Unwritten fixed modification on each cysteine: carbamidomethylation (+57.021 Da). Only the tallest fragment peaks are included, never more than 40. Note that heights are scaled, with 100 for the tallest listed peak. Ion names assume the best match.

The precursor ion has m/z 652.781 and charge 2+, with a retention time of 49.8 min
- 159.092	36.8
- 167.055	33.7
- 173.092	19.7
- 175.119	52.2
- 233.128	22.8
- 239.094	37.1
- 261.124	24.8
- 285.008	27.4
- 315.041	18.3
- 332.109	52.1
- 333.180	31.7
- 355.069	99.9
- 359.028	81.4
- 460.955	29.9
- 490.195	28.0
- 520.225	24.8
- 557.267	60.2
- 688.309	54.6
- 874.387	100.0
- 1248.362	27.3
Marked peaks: 159.09 immonium W | 332.11 b(3)+ | 333.18 y(3)+ | 557.27 y(5)+ | 688.31 y(6)+ | 874.39 y(7)+
Top hit: ESDVWMSHADK (0.99)
PTMs: none | Calculated mass: 1303.5503 Da | Share of listed intensity explained: 39% | Source protein: GMP synthase [glutamine-hydrolyzing] (guaA, O66601) | Taxon: Aquifex aeolicus | Precursor neutral mass: 1303.547 Da | Residues the ladder does not order: E1-D3, S7-H8, A9-K11

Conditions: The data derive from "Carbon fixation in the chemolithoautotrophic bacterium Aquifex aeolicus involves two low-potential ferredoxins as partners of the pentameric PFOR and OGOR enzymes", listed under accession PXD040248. The biological source of the sample is Aquifex aeolicus. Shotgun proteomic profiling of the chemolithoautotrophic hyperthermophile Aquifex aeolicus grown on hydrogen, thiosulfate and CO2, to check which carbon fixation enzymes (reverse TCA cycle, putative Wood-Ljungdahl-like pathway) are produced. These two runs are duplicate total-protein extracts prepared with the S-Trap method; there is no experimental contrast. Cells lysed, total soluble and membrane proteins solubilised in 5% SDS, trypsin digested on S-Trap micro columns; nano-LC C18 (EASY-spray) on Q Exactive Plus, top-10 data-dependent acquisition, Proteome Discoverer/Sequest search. The sample: strain: VF5; material: cells; medium: SME mineral medium with thiosulfate under H2/CO2; time: late exponential phase; extract: total protein extract (5% SDS), S-Trap digestion. The protease used was trypsin. The fragments were produced by HCD.